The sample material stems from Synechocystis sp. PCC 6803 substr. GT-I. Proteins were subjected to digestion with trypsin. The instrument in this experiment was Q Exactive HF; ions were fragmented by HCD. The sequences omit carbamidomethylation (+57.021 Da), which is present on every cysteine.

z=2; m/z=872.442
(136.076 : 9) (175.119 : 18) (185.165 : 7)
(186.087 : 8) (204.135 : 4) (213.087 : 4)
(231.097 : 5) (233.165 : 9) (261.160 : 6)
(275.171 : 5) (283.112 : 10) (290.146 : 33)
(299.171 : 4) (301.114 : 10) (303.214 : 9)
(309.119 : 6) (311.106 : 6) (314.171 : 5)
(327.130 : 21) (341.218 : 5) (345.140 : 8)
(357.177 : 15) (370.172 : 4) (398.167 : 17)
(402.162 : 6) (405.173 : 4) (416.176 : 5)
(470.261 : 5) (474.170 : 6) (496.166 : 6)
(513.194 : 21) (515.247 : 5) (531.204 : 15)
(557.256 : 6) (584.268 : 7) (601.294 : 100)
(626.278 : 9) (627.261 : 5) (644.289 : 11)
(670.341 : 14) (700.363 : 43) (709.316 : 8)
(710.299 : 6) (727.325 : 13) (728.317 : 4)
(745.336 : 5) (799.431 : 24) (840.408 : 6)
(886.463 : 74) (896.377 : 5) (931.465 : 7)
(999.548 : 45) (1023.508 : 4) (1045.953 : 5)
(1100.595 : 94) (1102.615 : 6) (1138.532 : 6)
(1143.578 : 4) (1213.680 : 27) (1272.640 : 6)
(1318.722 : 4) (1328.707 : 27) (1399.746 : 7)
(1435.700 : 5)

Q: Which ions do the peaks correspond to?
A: y1 +R = 175.119, y2 +D = 290.146, y3 +D = 405.173, y5 +PV = 601.294, y6 +V = 700.363, y7 +V = 799.431, y8 +S = 886.463, y9 +L = 999.548, y10 +T = 1100.595, y11 +I = 1213.680, y12 +D = 1328.707, y13 +A = 1399.746, b2 +ET = 231.097, b3 +N = 345.140, b4 +A = 416.176, b5 +D = 531.204, b6 +I = 644.289, b7 +T = 745.336, y5-17 = 584.268, b2-18 = 213.087, b3-18 = 327.130, b4-18 = 398.167, b5-18 = 513.194, b6-18 = 626.278, b6-17 = 627.261, b7-18 = 727.325, b7-17 = 728.317, b8-18 = 840.408, internal-NA = 186.087, internal-NAD = 301.114, internal-TNAD = 402.162

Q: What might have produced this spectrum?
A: ETNADITLSVVPVDDR (secure, 99%)
Likely interfering peptide: M[Oxidation]YYDQDANLDLLAGK, 2+, precursor 873.41. Ions: y2 = 204.135, y3 = 275.171, b2 = 311.106, b3 = 474.170, y12 = 1272.640, y13 = 1435.700